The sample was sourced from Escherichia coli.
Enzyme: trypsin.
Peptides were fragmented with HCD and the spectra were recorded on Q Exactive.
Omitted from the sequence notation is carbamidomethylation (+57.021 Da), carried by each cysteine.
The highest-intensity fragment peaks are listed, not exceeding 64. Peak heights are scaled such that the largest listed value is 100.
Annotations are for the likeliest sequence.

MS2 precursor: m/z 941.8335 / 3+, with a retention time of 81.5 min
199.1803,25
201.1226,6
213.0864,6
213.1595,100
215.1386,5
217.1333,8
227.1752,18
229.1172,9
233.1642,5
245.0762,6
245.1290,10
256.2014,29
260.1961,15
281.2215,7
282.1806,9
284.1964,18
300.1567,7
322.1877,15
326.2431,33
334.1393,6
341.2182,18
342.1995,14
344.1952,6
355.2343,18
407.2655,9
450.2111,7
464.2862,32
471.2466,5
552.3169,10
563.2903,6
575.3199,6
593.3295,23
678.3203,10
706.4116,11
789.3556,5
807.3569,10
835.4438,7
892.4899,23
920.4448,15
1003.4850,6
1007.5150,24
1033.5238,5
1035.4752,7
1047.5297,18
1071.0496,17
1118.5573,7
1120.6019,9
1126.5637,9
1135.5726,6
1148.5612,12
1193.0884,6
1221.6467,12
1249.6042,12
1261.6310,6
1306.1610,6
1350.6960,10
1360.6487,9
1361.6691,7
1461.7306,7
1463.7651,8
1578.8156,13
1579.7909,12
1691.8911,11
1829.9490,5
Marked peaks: 260.1961 -> y2 +LK; 407.2655 -> y3 +F; 464.2862 -> y4 +G; 593.3295 -> y5 +E; 706.4116 -> y6 +L; 892.4899 -> y7 +W; 1007.5150 -> y8 +D; 1120.6019 -> y9 +I; 1221.6467 -> y10 +T; 1350.6960 -> y11 +E; 1463.7651 -> y12 +I; 1578.8156 -> y13 +D; 1691.8911 -> y14 +L; 1071.0496 -> y18 2+; 1135.5726 -> y19 2+ +E; 1193.0884 -> y20 2+ +D; 1306.1610 -> y22 2+ +LL; 213.1595 -> b2 +VL; 326.2431 -> b3 +L; 575.3199 -> y5-H2O; 1126.5637 -> y19-H2O 2+; 199.1803 -> LL-CO internal; 201.1226 -> LD-CO internal; 215.1386 -> TI internal; 227.1752 -> LL internal; 229.1172 -> LD internal; 245.0762 -> DE internal; 300.1567 -> LEG internal; 334.1393 -> EGF internal; 342.1995 -> LLD internal; 450.2111 -> PTNH internal; 471.2466 -> LLDE internal; 563.2903 -> PTNHL internal; 678.3203 -> PTNHLD internal
Peptide: VLLLDEPTNHLDIETIDWLEGFLK (firm, 99%)
Modified residues: none
Molecular formula: C131H203N29O40
Monoisotopic mass: 2822.4742 Da
Error: +1.6 ppm
Matched intensity: 62%
Bond coverage: 18 of 23
Organism: Escherichia coli
Measured neutral mass: 2822.479 Da